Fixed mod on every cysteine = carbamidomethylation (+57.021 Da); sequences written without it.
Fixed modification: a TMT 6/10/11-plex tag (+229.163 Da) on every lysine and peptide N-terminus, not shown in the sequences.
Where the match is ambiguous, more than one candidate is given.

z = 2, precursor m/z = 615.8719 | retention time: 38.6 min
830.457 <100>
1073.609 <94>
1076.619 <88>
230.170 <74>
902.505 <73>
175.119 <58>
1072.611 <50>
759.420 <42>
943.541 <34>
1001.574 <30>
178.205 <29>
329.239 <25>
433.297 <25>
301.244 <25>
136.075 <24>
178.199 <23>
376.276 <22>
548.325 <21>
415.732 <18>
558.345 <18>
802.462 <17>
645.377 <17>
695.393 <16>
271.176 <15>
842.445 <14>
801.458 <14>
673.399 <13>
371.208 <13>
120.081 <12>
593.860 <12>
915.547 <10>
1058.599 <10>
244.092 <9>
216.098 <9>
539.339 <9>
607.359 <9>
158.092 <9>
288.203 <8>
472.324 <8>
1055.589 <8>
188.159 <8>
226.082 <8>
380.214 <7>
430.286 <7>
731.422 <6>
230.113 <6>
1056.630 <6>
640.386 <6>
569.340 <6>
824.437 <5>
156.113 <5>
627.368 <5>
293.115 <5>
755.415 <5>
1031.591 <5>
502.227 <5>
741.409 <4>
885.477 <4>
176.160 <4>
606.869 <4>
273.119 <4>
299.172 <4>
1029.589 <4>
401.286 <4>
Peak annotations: 175.119 (y1 +R), 288.203 (y2 +L), 401.286 (y3 +I), 472.324 (y4 +A), 673.399 (y6 +SN), 801.458 (y7 +Q), 902.505 (y8 +T), 329.239 (b1 +V), 430.286 (b2 +T), 558.345 (b3 +Q), 645.377 (b4 +S), 759.420 (b5 +N), 830.457 (b6 +A), 943.541 (b7 +I), 1056.630 (b8 +L), 158.092 (y1-NH3), 271.176 (y2-NH3), 569.340 (y5-NH3), 885.477 (y8-NH3), 627.368 (b4-H2O), 741.409 (b5-H2O), 301.244 (a1), 731.422 (a5), 802.462 (a6), 915.547 (a7), 606.869 (parent-H2O(2+)), 607.359 (parent-NH3(2+)), 216.098 (int(QS)), 230.113 (int(TQ)), 273.119 (int(SNA)), 299.172 (int(NAI)), 230.170 (intact tag)
Putative peptide: VTQSNAILR (prob. 99%)
Elemental formula: C50[13C]4H96N15[15N]O16; Monoisotopic mass: 1229.7295 Da; Mass error: -0.2 ppm; Cleavages seen: 8 of 8; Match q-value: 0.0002; Precursor neutral mass: 1229.729 Da; Order taken from the database: none

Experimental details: Source species: Mus musculus. Sample details: run type: fraction series; material: liver; genotype: Hlcs floxed; time: 24 h fasted; tmt mix: eGFP-injected control and iCre-injected Hlcs liver knockout; fraction: 13. The peptides result from digestion with trypsin. Instrument and fragmentation method: Orbitrap Fusion Lumos, HCD.